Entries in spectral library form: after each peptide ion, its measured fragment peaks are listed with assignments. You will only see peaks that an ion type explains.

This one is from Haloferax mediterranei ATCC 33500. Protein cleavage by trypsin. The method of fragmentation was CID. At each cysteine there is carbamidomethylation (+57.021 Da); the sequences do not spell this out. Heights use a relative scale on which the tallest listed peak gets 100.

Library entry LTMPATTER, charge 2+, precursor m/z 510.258
70.065|10.5 <immonium P>
86.096|85.2 <immonium L/I>
104.052|88.3 <immonium M>
169.097|15.5 <internal-PA>
173.090|9.7 <internal-AT>
175.117|10.2 <y1>
187.143|18.4 <a2>
197.127|33.5 <b2-H2O>
215.138|26.2 <b2>
328.167|43.7 <b3-H2O>
337.677|54.1 <y6++>
403.198|16.2 <y7++>
501.256|13.7 <precursor-H2O++>
577.291|17.6 <y5>
656.331|6.5 <y6-H2O>
674.347|100.0 <y6>
805.386|37.8 <y7>
906.421|15.8 <y8>
Confidence: probable, 90%

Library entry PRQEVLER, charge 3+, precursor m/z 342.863
70.063|43.0 <immonium P>
72.080|81.1 <immonium V>
84.045|13.3 <immonium E-H2O>
86.094|24.5 <immonium L/I>
102.053|6.7 <immonium E>
175.116|26.1 <y1>
254.161|14.9 <b2>
286.149|9.2 <y2-H2O>
287.133|7.4 <y2-NH3>
304.161|26.1 <y2>
305.674|18.5 <b5++>
354.230|3.8 <a3>
365.197|4.0 <b3-NH3>
417.242|100.0 <y3>
465.265|10.9 <y7++>
471.244|4.7 <internal-EVLE>
483.268|7.2 <a4>
494.232|11.6 <b4-NH3>
511.260|46.0 <b4>
516.307|10.1 <y4>
610.329|17.8 <b5>
Confidence: secure, 99%

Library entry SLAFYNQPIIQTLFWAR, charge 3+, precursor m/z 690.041
70.064|54.9 <immonium P>
86.096|100.0 <immonium L/I>
101.070|24.2 <immonium Q>
120.079|30.2 <immonium F>
136.074|30.9 <immonium Y>
173.128|60.3 <a2>
183.148|36.8 <internal-PI-CO>
201.121|69.7 <b2>
202.127|14.1 <b2 M+1>
211.145|9.1 <internal-PI>
242.147|12.6 <internal-IQ>
243.110|15.8 <internal-NQ>
246.156|18.0 <y2>
272.159|60.9 <b3>
406.173|9.9 <internal-YNQ>
419.230|8.2 <b4>
432.235|25.5 <y3>
452.247|13.7 <y7-H2O++>
461.247|19.0 <y7++>
579.307|46.9 <y4>
582.286|8.1 <b5>
614.340|12.1 <y10-NH3++>
622.866|15.8 <y10++>
692.381|19.3 <y5>
793.432|49.6 <y6>
824.395|22.1 <b7>
904.459|8.8 <y7-NH3>
921.488|36.0 <y7>
1034.568|38.0 <y8>
1147.647|10.9 <y9>
1226.698|7.9 <y10-H2O>
1244.716|12.9 <y10>
Confidence: secure, 99%

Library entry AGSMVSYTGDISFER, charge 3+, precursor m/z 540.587
60.043|34.8 <immonium S>
72.080|25.1 <immonium V>
74.059|30.0 <immonium T>
86.095|100.0 <immonium L/I>
87.097|12.3 <immonium L/I M+1>
136.074|37.5 <immonium Y>
216.097|22.7 <b3>
226.114|14.4 <y3++>
274.100|13.0 <internal-TGD>
329.130|18.5 <b4-H2O>
347.137|17.0 <b4>
428.193|18.2 <b5-H2O>
451.228|22.8 <y3>
515.227|13.0 <b6-H2O>
538.262|54.7 <y4>
651.342|26.4 <y5>
823.386|40.3 <y7>
924.438|14.0 <y8>
Confidence: secure, 99%

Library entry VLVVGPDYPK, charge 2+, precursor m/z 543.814
72.081|54.7 <immonium V>
86.096|9.6 <immonium L/I>
147.114|6.1 <y1>
155.079|2.8 <internal-GP>
157.095|3.7 <internal-VG>
185.165|70.5 <a2>
199.142|13.0 <internal-VV>
213.159|100.0 <b2>
312.226|44.2 <b3>
388.204|3.4 <y7++>
407.222|4.2 <y3>
411.291|11.3 <b4>
437.737|11.3 <y8++>
494.284|10.2 <y9++>
619.305|9.0 <y5>
676.331|43.1 <y6>
680.394|3.9 <b7>
775.396|56.8 <y7>
843.477|3.2 <b8>
874.463|46.5 <y8>
987.550|11.2 <y9>
Confidence: secure, 99%